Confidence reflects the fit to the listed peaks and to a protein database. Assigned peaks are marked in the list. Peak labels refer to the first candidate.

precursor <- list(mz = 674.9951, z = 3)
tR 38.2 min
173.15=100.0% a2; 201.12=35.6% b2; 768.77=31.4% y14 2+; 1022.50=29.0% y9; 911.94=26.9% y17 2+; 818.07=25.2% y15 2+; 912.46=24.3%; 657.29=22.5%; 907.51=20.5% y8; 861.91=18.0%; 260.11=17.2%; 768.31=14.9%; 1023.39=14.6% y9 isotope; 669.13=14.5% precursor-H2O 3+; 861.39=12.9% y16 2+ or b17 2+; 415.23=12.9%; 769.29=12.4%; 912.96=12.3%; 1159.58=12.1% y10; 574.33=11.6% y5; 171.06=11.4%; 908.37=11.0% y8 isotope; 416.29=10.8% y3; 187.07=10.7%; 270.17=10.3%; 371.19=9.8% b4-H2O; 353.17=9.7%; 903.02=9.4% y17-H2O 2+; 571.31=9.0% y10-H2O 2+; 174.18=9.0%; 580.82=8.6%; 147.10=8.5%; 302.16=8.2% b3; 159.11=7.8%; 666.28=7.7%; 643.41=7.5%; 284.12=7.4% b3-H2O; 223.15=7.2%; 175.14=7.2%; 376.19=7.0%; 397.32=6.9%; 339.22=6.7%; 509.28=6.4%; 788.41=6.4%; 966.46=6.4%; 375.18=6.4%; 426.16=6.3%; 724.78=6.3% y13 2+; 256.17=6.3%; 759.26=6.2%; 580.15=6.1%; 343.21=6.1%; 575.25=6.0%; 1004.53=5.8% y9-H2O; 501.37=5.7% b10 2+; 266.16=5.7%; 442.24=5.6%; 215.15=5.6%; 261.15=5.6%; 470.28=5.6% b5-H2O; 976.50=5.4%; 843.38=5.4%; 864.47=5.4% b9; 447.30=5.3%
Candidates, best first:
1) SLTSVSTSTHN(deam)GFEGTIQR 95%
Molecular formula: C84H135N25O33; Calculated mass: 2021.9654 Da; Precursor mass error: -1.0 ppm; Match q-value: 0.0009; Organism: Mus musculus; Precursor neutral mass: 2021.963 Da; Order not fixed by the main ion series: S1-L2, T7-T9, G12-E14, G15-T16, I17-R19

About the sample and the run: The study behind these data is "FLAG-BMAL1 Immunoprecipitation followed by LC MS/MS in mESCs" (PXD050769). The sample under study is from Mus musculus. Sample details: strain: embryonic stem cells; material: nuclear extract; genotype: FLAG-BMAL1 expressing; treatment: anti-FLAG immunoprecipitation; extract: anti-FLAG pull-down, on-bead tryptic digest. Protease used: trypsin. Data were collected with HCD fragmentation on LTQ Orbitrap. Expect fragment mass errors of up to 0.5 m/z.